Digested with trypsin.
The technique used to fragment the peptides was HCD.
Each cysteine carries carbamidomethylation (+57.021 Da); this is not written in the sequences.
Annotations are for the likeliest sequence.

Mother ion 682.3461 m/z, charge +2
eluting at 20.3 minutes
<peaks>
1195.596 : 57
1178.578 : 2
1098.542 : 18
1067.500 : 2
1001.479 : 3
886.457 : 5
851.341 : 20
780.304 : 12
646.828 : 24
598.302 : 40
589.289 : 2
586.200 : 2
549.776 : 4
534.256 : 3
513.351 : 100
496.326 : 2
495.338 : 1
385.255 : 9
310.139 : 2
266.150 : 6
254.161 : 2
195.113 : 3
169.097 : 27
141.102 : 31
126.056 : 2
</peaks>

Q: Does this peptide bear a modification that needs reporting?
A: The answer is no.

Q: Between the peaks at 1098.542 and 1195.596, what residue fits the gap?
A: The two peaks differ by 97.054; this matches proline (P), residue mass 97.053.

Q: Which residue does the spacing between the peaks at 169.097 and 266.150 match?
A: That is a gap of 97.053, so it matches proline (P) (residue mass 97.053).

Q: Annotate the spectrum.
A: y_4 (513.351), y_7 +EED (886.457), y_9 +PD (1098.542), y_9^2 (549.776), y_10 +P (1195.596), y_10^2 (598.302), y_11^2 +P (646.828), b_2 +AP (169.097), b_3 +P (266.150), b_8 (851.341), y_4-H2O (495.338), y_4-NH3 (496.326), y_10-NH3 (1178.578), a_2 (141.102), int(PP) (195.113), int(PR) (254.161), int(PPD) (310.139), int(PDEED) (586.200)

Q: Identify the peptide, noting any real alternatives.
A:
1) APPPDEEDPRLK - 99%

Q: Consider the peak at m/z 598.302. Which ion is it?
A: m/z 598.302 is y_10^2: the last 10 residues (PPDEEDPRLK), charge 2+.

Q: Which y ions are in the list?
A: y4, y7, y9, y10 and y11.

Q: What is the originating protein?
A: Protein FAM90A1 (FAM90A1, Q86YD7), residues 32 to 43 (other genes whose proteins hold it: 19).